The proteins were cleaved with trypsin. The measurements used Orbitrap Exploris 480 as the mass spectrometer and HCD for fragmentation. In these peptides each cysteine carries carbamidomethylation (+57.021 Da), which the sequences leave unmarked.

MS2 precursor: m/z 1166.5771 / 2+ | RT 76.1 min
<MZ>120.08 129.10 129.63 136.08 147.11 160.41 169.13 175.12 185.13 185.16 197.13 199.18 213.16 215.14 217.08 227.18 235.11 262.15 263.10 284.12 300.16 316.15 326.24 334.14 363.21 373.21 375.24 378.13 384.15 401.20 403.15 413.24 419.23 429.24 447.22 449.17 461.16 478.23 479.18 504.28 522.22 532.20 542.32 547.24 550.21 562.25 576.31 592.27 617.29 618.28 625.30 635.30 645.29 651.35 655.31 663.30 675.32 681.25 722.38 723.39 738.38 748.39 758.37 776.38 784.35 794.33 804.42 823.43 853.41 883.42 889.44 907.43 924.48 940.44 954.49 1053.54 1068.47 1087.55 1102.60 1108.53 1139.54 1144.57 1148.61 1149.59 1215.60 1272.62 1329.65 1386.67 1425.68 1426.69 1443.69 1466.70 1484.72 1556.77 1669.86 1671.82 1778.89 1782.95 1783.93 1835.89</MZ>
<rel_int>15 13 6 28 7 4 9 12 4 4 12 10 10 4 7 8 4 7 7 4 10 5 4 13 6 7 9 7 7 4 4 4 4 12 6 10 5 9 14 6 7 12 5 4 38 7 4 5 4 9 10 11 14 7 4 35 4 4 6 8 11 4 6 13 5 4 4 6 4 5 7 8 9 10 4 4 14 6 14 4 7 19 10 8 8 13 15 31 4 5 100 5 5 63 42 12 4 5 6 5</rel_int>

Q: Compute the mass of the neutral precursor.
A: First m/z − 1.00728, then × 2: 2331.140 Da.

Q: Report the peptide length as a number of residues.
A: The peptide has 23 residues.

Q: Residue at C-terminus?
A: The residue is arginine (R).

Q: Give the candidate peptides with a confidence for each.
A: {"TDFDAIILGGGGAGYTTAFELSR": "99%"}

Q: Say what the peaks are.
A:
immonium F 120.08
immonium Y 136.08
y_1 175.12
int AI 185.13
int II-CO 199.18
b_2 217.08
int II 227.18
int DF-CO 235.11
y_2 262.15
int DF 263.10
int DAI 300.16
int FDA 334.14
y_3 375.24
int DFD 378.13
int DAII 413.24
int DFDA 449.17
b_4-H2O 461.16
b_4 479.18
y_4 504.28
b_5-H2O 532.20
b_5 550.21
a_6 635.30
b_6-H2O 645.29
y_5 651.35
b_6 663.30
y_6 722.38
a_7 748.39
b_7-H2O 758.37
b_7 776.38
y_7 823.43
y_8 924.48
y_9 1087.55
y_10 1144.57
y_11 1215.60
y_12 1272.62
y_13 1329.65
y_14 1386.67
y_15-H2O 1425.68
y_15-H2O iso1 1426.69
y_15 1443.69
y_16 1556.77
y_17 1669.86
y_18 1782.95

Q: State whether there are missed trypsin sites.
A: The peptide contains none.

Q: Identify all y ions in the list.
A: y1, y2, y3, y4, y5, y6, y7, y8, y9, y10, y11, y12, y13, y14, y15, y16, y17 and y18.

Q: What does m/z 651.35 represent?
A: m/z 651.35 is labelled y_5, which refers to the last 5 residues (FELSR), charge 1+.